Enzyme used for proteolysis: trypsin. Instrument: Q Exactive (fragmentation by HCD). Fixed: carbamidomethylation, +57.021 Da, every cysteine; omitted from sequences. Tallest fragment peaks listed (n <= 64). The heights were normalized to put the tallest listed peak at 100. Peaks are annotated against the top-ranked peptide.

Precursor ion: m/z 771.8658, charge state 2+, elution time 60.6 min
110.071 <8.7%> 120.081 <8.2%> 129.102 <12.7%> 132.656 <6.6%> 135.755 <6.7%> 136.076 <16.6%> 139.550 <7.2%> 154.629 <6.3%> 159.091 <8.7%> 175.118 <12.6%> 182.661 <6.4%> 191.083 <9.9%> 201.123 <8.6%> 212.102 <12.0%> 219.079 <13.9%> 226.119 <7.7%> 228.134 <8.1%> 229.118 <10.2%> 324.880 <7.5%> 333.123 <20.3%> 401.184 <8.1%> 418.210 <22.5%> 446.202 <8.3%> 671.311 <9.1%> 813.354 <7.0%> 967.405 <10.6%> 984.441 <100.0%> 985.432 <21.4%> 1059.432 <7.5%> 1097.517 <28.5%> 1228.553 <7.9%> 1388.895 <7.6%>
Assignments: 984.441: y8 | 1097.517: y9 | 418.210: a5 | 333.123: b4 | 136.076: imm(Y) | 219.079: b2 | 175.118: y1 | 967.405: y8-NH3 | 191.083: a2 | 671.311: y5 | 446.202: b5 | 120.081: imm(F) | 228.134: int GGL
Peptide matches:
* MSGGLLPSEGEFYR, probability 90%
Mods: none; Formula: C68H103N17O22S; Bonds covered: 6 of 13; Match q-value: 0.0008; Observed mass: 1541.717 Da; Order not fixed by the main ion series: M1-S2, P7-E9, G10-Y13